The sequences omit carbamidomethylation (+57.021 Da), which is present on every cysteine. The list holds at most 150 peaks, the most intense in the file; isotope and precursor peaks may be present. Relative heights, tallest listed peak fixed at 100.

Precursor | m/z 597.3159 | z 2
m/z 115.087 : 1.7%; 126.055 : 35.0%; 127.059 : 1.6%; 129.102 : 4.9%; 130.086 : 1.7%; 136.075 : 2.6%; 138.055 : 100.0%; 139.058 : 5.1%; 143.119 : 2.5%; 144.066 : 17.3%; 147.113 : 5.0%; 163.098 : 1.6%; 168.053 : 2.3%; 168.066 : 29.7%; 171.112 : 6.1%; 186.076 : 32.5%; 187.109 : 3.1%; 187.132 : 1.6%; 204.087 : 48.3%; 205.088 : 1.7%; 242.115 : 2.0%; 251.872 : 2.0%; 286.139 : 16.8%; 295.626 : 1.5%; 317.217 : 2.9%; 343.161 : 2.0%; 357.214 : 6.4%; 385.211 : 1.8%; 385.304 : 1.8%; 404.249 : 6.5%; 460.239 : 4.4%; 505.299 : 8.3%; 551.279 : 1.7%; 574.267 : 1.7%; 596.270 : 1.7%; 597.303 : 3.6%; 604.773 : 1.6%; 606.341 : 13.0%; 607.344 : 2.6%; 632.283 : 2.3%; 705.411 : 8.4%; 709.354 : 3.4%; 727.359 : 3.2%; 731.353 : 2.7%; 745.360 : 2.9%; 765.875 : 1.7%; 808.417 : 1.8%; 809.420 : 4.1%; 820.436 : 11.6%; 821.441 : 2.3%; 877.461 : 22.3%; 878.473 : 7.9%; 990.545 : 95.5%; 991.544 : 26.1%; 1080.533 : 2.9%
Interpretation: IGDVTTSAVK and O-linked sugar of composition HexNAc1 (+203.079 Da), position not fixed by the fragments [0.90]
Observed mass: 1192.617 Da
Assigned peaks:
y_1-H2O	129.102
y_1-NH3	130.086
oxonium HexNAc fragment	138.055
oxonium HexNAc fragment M+1	139.058
a_2	143.119
oxonium HexNAc fragment	144.066
y_1	147.113
oxonium HexNAc-2H2O	168.066
b_2	171.112
oxonium HexNAc-H2O	186.076
oxonium HexNAc	204.087
oxonium HexNAc M+1	205.088
b_3	286.139
y_3	317.217
a_4	357.214
b_4	385.211
y_4	404.249
y_5	505.299
y_6	606.341
y_6 M+1	607.344
y_7	705.411
b_8-H2O	727.359
b_8	745.360
y_8	820.436
y_8 M+1	821.441
y_9	877.461
Y0	990.545
Y0 M+1	991.544

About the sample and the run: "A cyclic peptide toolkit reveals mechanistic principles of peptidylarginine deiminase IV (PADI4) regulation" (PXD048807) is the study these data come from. The material is from Mus musculus. Conditions of this sample: strain: E14 mouse embryonic stem cells; material: cell lysate; genotype: stable expression of human PADI4; extract: cyclic peptide pull-down. The peptides result from digestion with trypsin. The instrument in this experiment was Q Exactive; ions were fragmented by HCD.